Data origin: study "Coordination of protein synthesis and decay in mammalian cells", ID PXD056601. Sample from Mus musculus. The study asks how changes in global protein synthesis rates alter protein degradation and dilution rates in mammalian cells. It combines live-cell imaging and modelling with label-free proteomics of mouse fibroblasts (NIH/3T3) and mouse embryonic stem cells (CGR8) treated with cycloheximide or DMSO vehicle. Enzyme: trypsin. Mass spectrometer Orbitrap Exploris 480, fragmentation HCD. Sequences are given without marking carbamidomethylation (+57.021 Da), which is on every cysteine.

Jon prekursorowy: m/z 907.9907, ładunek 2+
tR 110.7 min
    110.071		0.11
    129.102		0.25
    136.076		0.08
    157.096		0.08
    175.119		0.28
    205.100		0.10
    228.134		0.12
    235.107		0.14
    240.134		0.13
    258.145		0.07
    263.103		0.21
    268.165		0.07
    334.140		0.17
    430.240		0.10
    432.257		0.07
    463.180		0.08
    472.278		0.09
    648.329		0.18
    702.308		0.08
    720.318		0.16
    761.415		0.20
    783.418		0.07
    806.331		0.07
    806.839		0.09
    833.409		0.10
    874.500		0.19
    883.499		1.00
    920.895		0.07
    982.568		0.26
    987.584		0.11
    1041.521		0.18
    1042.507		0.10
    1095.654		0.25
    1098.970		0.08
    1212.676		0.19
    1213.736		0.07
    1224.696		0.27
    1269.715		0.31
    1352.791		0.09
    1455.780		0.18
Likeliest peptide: DFAEKELVPIAAQLDR (confidence 90%)
Modified residues: none | Calculated monoisotopic mass: 1813.9574 Da | Bonds covered: 8 of 15 | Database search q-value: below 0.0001 | Protein match: Short-chain specific acyl-CoA dehydrogenase, mitochondrial (Acads, Q07417) | Organism: Mus musculus | Residues whose order the peaks leave open: D1-F2, P9-D15
Labelled peaks: 883.50 -> y8, 175.12 -> y1, 1224.70 -> y11, 982.57 -> y9, 1095.65 -> y10, 263.10 -> b2, 334.14 -> b3, 720.32 -> b6, 235.11 -> a2, 240.13 -> int. EK-H2O, 833.41 -> b7, 1352.79 -> y12, 702.31 -> b6-H2O, 463.18 -> b4, 258.15 -> int. EK
Likely co-fragmented peptide: TMQGEGPQLLLSEAVSR, charge 2, m/z 908.47; its peaks: 432.26 -> y4, 648.33 -> y6, 761.42 -> y7, 874.50 -> y8, 987.58 -> y9, 1269.72 -> y12, 1455.78 -> y14